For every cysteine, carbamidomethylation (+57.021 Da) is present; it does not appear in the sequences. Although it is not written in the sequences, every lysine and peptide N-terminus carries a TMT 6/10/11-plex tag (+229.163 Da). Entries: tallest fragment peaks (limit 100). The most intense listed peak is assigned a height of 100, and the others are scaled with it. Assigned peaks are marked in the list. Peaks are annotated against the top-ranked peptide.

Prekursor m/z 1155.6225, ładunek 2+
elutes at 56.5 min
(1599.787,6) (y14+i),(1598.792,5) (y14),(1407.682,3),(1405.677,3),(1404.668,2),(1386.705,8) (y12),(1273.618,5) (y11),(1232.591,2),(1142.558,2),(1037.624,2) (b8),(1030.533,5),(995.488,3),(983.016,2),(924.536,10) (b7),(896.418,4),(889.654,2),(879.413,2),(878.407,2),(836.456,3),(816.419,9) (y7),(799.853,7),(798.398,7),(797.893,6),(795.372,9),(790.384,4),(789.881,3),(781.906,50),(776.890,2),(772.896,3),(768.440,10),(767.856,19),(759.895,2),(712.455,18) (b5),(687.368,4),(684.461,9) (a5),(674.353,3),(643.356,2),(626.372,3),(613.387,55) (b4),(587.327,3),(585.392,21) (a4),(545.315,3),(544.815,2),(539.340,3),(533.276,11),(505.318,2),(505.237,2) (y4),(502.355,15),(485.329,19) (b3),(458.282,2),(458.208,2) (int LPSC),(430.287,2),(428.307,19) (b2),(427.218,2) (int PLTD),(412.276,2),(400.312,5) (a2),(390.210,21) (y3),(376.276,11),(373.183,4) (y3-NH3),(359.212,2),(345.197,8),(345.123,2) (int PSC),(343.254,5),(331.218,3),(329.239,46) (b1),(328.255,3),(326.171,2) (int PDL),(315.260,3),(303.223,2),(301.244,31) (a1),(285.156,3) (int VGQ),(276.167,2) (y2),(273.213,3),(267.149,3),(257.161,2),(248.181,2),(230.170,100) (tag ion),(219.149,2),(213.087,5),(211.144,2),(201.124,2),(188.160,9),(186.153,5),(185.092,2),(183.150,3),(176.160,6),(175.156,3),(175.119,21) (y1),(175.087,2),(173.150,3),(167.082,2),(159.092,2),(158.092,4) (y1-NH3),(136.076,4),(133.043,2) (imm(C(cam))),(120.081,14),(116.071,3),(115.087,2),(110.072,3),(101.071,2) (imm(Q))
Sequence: VVGQVPDLPSCLPLTDNTR
Posterior probability: 0.99
Modifications: only the fixed ones
Chemical formula: C97[13C]4H169N26[15N]O32S
Theoretical neutral mass: 2309.2252 Da
Error: +2.3 ppm
Share of listed intensity explained: 57%
Bonds covered: 12 of 18
Protein's organism: Mus musculus
Measured neutral mass: 2309.230 Da

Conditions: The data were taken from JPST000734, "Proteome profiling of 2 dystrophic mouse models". Origin (species): Mus musculus. Conditions of this sample: strain: C57BL/6 background; material: tibialis anterior muscle; health: mixed: healthy and Duchenne muscular dystrophy models; time: 16 weeks of age; multiplexed genotypes: wild type, mdx, mdx52 (3 mice each); fraction: IEF fraction 22. Proteolysis: trypsin. Measured on Q Exactive (HCD).